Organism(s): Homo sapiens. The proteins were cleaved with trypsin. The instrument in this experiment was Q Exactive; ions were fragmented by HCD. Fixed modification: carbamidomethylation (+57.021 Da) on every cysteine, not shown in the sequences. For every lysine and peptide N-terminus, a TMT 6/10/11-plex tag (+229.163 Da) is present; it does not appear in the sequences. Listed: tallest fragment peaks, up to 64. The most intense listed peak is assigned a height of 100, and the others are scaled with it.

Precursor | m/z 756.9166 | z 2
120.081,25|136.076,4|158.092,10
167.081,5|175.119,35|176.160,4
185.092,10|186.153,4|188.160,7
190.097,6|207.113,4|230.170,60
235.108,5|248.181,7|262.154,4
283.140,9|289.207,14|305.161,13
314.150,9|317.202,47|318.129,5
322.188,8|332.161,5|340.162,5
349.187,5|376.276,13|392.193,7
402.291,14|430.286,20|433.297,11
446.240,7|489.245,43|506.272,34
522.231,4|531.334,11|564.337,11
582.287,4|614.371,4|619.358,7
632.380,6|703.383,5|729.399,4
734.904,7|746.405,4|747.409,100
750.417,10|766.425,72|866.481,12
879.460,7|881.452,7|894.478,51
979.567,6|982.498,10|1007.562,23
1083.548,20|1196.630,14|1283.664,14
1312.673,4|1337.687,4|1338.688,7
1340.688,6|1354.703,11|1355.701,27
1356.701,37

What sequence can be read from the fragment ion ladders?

At charge 2+, a precursor m/z of 756.9166 gives a neutral mass of 1511.819 Da.

The y series is read from the C-terminus and starts from water plus a proton (19.018):
y1 175.119: +156.101 = R
y2 322.188: +147.069 = F
y4 506.272: +184.084 = a gap that could be P + S
y5 619.358: +113.086 = L/I
y6 766.425: +147.067 = F
y7 881.452: +115.027 = D
y8 982.498: +101.046 = T
y9 1083.548: +101.050 = T
y10 1196.630: +113.082 = L/I
Going from the last y ion to the whole peptide (MH+): 316.20 = S with the terminal +229.16

b series (read from the N-terminus; start 1.007, a proton):
b1 317.202: +316.195 = S with the terminal +229.16
b2 430.286: +113.084 = L/I
b3 531.334: +101.048 = T
b4 632.380: +101.046 = T
b5 747.409: +115.029 = D
b6 894.478: +147.069 = F
b7 1007.562: +113.084 = L/I

Reading, N- to C-terminus: SLTTDFL[184.084]FR (unresolved stretches are given as masses). I and L are not distinguished.

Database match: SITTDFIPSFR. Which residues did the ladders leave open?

The gap of 184.084 is PS, calculated 184.085.
Its calculated mass is 1511.819 Da, and the precursor gives 1511.819.

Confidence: confident
Fragment matches:
120.081,imm. F
158.092,y1-NH3
167.081,PS-H2O internal
175.119,y1
185.092,PS internal
207.113,SF-CO internal
230.170,intact tag
235.108,SF internal
289.207,a1
305.161,y2-NH3
314.150,PSF-H2O internal
317.202,b1
318.129,TTD internal
322.188,y2
332.161,PSF internal
392.193,y3-NH3
402.291,a2
430.286,b2
489.245,y4-NH3
506.272,y4
531.334,b3
614.371,b4-H2O
619.358,y5
632.380,b4
729.399,b5-H2O
747.409,b5
766.425,y6
866.481,a6
881.452,y7
894.478,b6
979.567,a7
982.498,y8
1007.562,b7
1083.548,y9
1196.630,y10